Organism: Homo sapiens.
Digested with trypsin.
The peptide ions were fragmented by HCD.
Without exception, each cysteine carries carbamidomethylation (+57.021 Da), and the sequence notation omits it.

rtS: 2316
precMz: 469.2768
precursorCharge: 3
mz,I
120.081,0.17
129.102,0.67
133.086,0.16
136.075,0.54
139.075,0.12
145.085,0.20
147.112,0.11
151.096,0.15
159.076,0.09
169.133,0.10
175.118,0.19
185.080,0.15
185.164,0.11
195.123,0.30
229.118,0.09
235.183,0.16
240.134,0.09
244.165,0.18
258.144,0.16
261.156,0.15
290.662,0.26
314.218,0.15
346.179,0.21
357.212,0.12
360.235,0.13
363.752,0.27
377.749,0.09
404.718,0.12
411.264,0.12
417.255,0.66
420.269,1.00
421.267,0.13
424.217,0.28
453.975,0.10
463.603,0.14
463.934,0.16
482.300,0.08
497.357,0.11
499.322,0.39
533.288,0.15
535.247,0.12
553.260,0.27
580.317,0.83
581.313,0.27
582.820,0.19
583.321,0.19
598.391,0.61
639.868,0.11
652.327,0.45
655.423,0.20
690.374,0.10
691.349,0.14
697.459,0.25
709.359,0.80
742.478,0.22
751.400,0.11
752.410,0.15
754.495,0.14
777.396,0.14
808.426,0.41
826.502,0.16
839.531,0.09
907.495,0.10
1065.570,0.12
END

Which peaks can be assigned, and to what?
175.118 -> y1 +R, 360.235 -> y3 +GK, 417.255 -> y4 +G, 580.317 -> y5 +Y, 290.662 -> y5 2+, 709.359 -> y6 +E, 808.426 -> y7 +V, 404.718 -> y7 2+, 907.495 -> y8 +V, 1065.570 -> y10 +SA, 533.288 -> y10 2+, 582.820 -> y11 2+ +V, 499.322 -> b5, 598.391 -> b6 +V, 697.459 -> b7 +V, 826.502 -> b8 +E, 691.349 -> y6-H2O, 346.179 -> y6-H2O 2+, 482.300 -> b5-NH3, 463.603 -> precursor-NH3 3+, 159.076 -> int(SA), 229.118 -> int(VE), 240.134 -> int(VSA-H2O), 258.144 -> int(VSA), 357.212 -> int(VSAV), 136.075 -> imm(Y), 463.934 -> precursor-NH3 3+ iso1, 583.321 -> y11 2+ iso1

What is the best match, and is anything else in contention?
KLVSAVVEYGGKR
Chance of being right: 99%
Lower-ranked matches: none in contention